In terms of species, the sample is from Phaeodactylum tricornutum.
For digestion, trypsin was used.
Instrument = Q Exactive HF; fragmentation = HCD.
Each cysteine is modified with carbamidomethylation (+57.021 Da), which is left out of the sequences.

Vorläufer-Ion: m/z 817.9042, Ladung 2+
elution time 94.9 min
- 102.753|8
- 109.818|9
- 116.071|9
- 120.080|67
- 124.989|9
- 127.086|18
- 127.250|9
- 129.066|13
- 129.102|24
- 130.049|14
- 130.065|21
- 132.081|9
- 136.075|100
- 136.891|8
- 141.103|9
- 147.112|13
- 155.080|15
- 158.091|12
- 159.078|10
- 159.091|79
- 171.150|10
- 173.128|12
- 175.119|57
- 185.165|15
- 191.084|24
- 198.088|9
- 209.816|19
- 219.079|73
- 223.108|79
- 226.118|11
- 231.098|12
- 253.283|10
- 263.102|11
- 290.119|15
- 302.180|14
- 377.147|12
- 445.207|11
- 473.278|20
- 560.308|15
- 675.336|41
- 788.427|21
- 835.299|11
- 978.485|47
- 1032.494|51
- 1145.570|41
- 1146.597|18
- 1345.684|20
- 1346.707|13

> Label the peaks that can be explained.
175.119 is y1, 473.278 is y4, 675.336 is y6, 788.427 is y7, 1032.494 is y9, 1145.570 is y10, 1345.684 is y12, 219.079 is b2, 290.119 is b3, 377.147 is b4, 158.091 is y1-NH3, 155.080 is b2-CH4SO, 226.118 is b3-CH4SO, 191.084 is a2

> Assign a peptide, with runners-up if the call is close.
- M[+15.9949]AASLLDELSDLQGR 99%

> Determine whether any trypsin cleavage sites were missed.
Zero missed sites.

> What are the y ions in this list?
y1, y4, y6, y7, y9, y10 and y12.

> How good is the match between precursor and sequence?
From the calculated m/z, 817.9063, an error of -2.6 ppm follows.

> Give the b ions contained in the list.
b2, b3 and b4.